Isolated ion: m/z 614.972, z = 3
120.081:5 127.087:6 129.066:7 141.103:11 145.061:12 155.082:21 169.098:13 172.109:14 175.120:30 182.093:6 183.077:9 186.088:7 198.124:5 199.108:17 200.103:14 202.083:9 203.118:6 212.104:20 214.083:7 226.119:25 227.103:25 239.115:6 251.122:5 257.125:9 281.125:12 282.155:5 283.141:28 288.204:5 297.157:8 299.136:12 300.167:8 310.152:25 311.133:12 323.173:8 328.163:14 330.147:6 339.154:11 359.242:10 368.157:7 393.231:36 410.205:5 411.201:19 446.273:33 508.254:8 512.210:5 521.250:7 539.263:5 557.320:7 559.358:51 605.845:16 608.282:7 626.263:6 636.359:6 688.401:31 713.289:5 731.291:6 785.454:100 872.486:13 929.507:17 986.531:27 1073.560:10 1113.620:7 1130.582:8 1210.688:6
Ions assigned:
- 175.120: y1 +R
- 288.204: y2 +L
- 359.242: y3 +A
- 446.273: y4 +S
- 559.358: y5 +L
- 688.401: y6 +E
- 785.454: y7 +P
- 393.231: y7(2+)
- 872.486: y8 +S
- 929.507: y9 +G
- 986.531: y10 +G
- 1073.560: y11 +S
- 1130.582: y12 +G
- 200.103: b2 +QA
- 257.125: b3 +G
- 328.163: b4 +A
- 539.263: b7 +PGG
- 182.093: b2-H2O
- 183.077: b2-NH3
- 239.115: b3-H2O
- 310.152: b4-H2O
- 311.133: b4-NH3
- 521.250: b7-H2O
- 608.282: b8-H2O
- 172.109: a2
- 300.167: a4
- 127.087: internal PG-CO
- 129.066: internal AG
- 141.103: internal AP-CO
- 145.061: internal GS
- 155.082: internal PG
- 169.098: internal AP
- 199.108: internal PE-CO
- 202.083: internal GGS
- 212.104: internal PGG
- 226.119: internal GAP
- 227.103: internal PE
- 283.141: internal GAPG
- 297.157: internal AGAP
- 299.136: internal PGGS
Best candidate: QAGAPGGSSGSGGSPELSALR
Reliability: near certain
PTMs: none
Molecular formula: C74H123N25O30
Matched intensity: 80%
Organism: Homo sapiens

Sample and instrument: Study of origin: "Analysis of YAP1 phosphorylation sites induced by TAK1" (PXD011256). The biological source of the sample is Homo sapiens. Sample details: strain: HEK293T; material: cells; genotype: Flag-YAP with HA-TAK1 kinase-dead overexpression; extract: anti-Flag immunoprecipitate (YAP). Digestion protease: trypsin. Recorded with HCD fragmentation (instrument: LTQ Orbitrap Elite).